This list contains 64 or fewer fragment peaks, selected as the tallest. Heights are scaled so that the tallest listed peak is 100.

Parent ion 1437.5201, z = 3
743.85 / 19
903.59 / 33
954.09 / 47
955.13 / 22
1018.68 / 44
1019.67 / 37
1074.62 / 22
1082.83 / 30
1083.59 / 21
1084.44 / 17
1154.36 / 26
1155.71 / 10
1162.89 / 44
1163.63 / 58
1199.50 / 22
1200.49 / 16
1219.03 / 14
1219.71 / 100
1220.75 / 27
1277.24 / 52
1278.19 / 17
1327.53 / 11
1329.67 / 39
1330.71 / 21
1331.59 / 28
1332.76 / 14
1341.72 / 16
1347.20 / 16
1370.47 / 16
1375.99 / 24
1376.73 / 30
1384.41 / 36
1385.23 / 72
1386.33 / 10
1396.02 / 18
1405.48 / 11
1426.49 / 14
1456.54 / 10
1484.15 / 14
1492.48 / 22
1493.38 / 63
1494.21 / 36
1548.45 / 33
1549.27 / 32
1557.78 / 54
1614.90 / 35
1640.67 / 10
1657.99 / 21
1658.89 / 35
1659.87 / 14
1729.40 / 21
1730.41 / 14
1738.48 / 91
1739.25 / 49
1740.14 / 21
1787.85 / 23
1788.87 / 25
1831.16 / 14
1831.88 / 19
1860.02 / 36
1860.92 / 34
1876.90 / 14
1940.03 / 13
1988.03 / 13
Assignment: VSSC[+57.0215]C[+57.0215]GSVC[+57.0215]SDQGC[+57.0215]SQDLC[+57.0215]QETC[+57.0215]C[+57.0215]RPSC[+57.0215]C[+57.0215]QTTC[+57.0215]C[+57.0215]R - fairly confident, 90%
PTMs: carbamidomethylation on C4, carbamidomethylation on C5, carbamidomethylation on C9, carbamidomethylation on C14, carbamidomethylation on C19, carbamidomethylation on C23, carbamidomethylation on C24, carbamidomethylation on C28, carbamidomethylation on C29, carbamidomethylation on C33 and carbamidomethylation on C34 | Precursor mass error: +1.4 ppm | Backbone bonds with an ion: 11 of 34 | From protein: Keratin-associated protein 4-7 (KRTAP4-7, Q9BYR0) | Protein positions: 2-36 | Species: Homo sapiens
Fragment ions: [(1329.67, "y10"), (903.59, "y13++"), (954.09, "y14++"), (1018.68, "y15++"), (1162.89, "y17++"), (1219.03, "y18++"), (1492.48, "y23++"), (1657.99, "y26++"), (1831.16, "y29++"), (1199.50, "b11"), (1327.53, "b12"), (1074.62, "b19++"), (1331.59, "y20-H2O++"), (1384.41, "b13 or y21++"), (1200.49, "b11 13C"), (1330.71, "y10 13C")]

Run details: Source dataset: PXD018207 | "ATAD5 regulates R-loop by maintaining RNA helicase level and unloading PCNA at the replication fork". This sample is of Homo sapiens origin. HEK293T nuclear extracts, Strep-Tactin pull-down of Strep-tagII-ATAD5, desthiobiotin elution, SDS-PAGE, in-gel trypsin digestion; EASY-nLC 1200 with PepMap C18 column, Orbitrap Fusion Lumos MS/MS. Recorded for this sample: strain: HEK293T; material: nuclear extract; extract: Strep-Tactin pull-down. The proteins underwent trypsin digestion. Data were collected with CID fragmentation on Orbitrap Fusion Lumos. Fragment tolerance: 0.5 m/z.